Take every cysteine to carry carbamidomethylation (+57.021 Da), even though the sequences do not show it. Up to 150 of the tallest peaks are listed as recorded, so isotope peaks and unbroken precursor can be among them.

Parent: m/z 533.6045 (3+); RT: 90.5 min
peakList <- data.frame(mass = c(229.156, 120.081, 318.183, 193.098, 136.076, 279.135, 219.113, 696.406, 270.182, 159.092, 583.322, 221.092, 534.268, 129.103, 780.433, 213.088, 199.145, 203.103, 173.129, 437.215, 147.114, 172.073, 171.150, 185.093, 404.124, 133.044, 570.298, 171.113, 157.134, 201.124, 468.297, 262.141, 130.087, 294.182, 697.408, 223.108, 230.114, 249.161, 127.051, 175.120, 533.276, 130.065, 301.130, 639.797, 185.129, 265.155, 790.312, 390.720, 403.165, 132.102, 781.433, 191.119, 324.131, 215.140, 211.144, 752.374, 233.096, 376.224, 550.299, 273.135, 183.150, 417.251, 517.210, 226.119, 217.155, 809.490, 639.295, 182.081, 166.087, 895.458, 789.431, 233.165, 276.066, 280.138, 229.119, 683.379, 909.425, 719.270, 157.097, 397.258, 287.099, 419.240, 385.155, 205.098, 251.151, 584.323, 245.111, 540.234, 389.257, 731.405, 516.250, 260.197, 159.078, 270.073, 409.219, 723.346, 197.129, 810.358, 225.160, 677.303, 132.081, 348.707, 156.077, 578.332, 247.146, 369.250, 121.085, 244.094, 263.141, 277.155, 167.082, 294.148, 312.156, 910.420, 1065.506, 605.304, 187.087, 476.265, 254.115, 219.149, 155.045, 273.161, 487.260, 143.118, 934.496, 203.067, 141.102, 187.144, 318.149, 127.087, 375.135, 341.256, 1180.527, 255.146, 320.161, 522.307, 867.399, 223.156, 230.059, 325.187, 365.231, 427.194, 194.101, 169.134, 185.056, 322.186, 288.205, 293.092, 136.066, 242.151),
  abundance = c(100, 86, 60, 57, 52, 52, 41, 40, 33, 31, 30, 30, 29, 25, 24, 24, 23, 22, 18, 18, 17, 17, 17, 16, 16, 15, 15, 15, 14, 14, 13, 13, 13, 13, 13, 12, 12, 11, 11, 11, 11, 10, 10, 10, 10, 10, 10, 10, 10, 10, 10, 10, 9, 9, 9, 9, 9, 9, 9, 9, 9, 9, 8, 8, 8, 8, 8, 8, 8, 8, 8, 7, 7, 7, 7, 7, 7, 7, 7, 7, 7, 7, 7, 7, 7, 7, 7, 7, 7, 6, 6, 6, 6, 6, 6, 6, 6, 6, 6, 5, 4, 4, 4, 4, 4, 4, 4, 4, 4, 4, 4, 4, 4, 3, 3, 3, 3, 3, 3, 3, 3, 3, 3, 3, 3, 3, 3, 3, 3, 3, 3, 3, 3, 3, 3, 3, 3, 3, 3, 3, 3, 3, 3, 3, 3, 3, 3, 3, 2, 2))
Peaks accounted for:
mz,ion
129.103,y1-H2O
130.087,y1-NH3
133.044,a1
147.114,y1
260.197,y2
276.066,b2
348.707,y6 2+
397.258,y3
404.124,b3
468.297,y4
517.210,b4
583.322,y5
584.323,y5 13C
696.406,y6
697.408,y6 13C
719.270,b6
790.312,b7
809.490,y7
Rank 1: CDQISDAILDAHLK - very likely, 90%
Elemental formula: C67H111N19O24S | Precursor error: +9.2 ppm | Cleavages seen: 11 of 13 | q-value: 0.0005 | Termini: one end was not made by the enzyme | Residues whose order the peaks leave open: C1-D2, S5-D6

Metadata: This one is from Nematostella vectensis. The peptides result from digestion with trypsin. MS2 spectra: HCD, acquired on Q Exactive.